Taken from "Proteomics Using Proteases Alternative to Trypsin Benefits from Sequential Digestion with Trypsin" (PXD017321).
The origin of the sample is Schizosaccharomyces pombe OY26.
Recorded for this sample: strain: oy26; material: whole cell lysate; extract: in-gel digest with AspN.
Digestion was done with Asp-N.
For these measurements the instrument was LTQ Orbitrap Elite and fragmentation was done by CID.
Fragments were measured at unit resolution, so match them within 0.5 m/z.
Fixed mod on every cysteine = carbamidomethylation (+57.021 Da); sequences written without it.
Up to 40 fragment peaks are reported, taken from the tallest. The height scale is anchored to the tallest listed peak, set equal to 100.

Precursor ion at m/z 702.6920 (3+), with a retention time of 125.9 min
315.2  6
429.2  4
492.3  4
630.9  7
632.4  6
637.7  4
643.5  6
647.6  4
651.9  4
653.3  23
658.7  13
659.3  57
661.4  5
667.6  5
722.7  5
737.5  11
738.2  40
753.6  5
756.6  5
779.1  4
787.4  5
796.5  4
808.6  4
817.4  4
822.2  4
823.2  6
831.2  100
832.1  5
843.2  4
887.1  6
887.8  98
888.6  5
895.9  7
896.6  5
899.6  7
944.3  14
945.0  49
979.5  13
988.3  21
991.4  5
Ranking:
1. DAEGEREARVFTLWLNSL (firm)
Elemental formula: C93H144N26O30
Theoretical neutral mass: 2105.0542 Da
Share of listed intensity explained: 68%
Bond coverage: 8 of 17
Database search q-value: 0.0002
From protein: Fimbrin (fim1, O59945)
Protein positions: 381-398
Organism: Schizosaccharomyces pombe
Measured neutral mass: 2105.054 Da
Order not fixed by the main ion series: D1-E3, G4-E7, A8-F11, T12-L13
Assigned peaks:
632.4,y5
895.9,y15++
787.4,b7
630.9,b11++
738.2,b13++
831.2,b14++
887.8,b15++
944.3,b16++
988.3,b17++
659.3,b17+++
315.2,y3-H2O
429.2,y4-NH3
653.3,b17-H2O+++ or b17-NH3+++
979.5,b17-NH3++ or b17-H2O++